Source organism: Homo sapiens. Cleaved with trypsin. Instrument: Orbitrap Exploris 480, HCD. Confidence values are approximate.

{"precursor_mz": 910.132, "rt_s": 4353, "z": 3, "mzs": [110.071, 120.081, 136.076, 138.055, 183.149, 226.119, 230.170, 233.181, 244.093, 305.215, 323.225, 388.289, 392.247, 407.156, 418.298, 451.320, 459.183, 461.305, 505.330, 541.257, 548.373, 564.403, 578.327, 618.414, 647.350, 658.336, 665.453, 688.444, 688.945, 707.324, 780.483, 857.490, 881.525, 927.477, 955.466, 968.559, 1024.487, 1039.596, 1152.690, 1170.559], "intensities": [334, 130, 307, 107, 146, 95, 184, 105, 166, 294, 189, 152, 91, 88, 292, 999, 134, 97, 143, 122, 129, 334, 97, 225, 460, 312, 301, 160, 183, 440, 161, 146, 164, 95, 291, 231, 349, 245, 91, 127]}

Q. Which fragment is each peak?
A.
451.320 y1 +K[TMTpro]
564.403 y2 +L
665.453 y3 +T
780.483 y4 +D
881.525 y5 +T
968.559 y6 +S
1039.596 y7 +A
1152.690 y8 +I
418.298 b1 +[TMTpro]-I
578.327 b2 +C[Carbamidomethyl]
955.466 b5 +S[Phospho]PL
1170.559 b8 +SGA
647.350 b3-H3PO4
857.490 b5-H3PO4
1024.487 b6-H2O
244.093 int NE
407.156 int NEY
136.076 imm(Y)
305.215 tag ion

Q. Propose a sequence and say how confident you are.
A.
1. [TMTpro]-IC[Carbamidomethyl]S[Phospho]PLSGANEYIASTDTLK[TMTpro] | 99%

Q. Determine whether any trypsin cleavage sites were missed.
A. It has none.

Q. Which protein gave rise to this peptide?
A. Ribosomal protein S6 kinase delta-1 (RPS6KC1, Q96S38), residues 821 to 839.

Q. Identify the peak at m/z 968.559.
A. You are looking at y6 at m/z 968.559, which corresponds to the last 6 residues (STDTLK), charge 1+.